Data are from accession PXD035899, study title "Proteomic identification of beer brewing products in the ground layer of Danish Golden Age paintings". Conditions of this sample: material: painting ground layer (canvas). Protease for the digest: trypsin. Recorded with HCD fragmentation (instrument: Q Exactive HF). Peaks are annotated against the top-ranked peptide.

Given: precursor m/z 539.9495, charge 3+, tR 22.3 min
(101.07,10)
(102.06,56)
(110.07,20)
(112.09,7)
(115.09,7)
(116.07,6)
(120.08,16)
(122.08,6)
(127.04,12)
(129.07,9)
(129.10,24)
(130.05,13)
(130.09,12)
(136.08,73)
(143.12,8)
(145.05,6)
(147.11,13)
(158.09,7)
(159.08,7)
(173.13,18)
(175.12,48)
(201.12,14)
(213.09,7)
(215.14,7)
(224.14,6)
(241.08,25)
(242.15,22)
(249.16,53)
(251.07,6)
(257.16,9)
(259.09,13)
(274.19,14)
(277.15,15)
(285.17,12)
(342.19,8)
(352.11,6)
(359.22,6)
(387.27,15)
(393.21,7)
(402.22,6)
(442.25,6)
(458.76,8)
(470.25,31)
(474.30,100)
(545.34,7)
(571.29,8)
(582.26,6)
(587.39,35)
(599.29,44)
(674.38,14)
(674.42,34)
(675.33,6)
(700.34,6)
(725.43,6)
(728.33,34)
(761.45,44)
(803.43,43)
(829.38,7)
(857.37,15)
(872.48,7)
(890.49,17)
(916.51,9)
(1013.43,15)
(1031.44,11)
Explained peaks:
- 175.12: y1 +R
- 274.19: y2 +V
- 387.27: y3 +I
- 474.30: y4 +S
- 587.39: y5 +I
- 674.42: y6 +S
- 761.45: y7 +S
- 890.49: y8 +E
- 285.17: b2 +RQ
- 342.19: b3 +G
- 470.25: b4 +Q
- 599.29: b5 +E
- 728.33: b6 +E
- 857.37: b7 +E
- 1031.44: b9 +SS
- 158.09: y1-NH3
- 257.16: y2-NH3
- 872.48: y8-H2O
- 582.26: b5-NH3
- 1013.43: b9-H2O
- 442.25: a4
- 571.29: a5
- 700.34: a6
- 829.38: a7
- 173.13: int(SI-CO)
- 201.12: int(SI)
- 241.08: int(EE-H2O)
- 259.09: int(EE)
- 101.07: immonium Q
- 102.06: immonium E
- 112.09: immonium R-NH3
Top candidate: RQGQEEESSISIVR [confident]
Modified residues: none
Molecular formula: C65H112N22O26
Calculated monoisotopic mass: 1616.8118 Da
Bonds covered: 12 of 13
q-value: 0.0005
Protein: Cupin type-1 domain-containing protein (CFC21_056114, A0A9R1GHF6)
Location: 311-324
Neutral mass: 1616.827 Da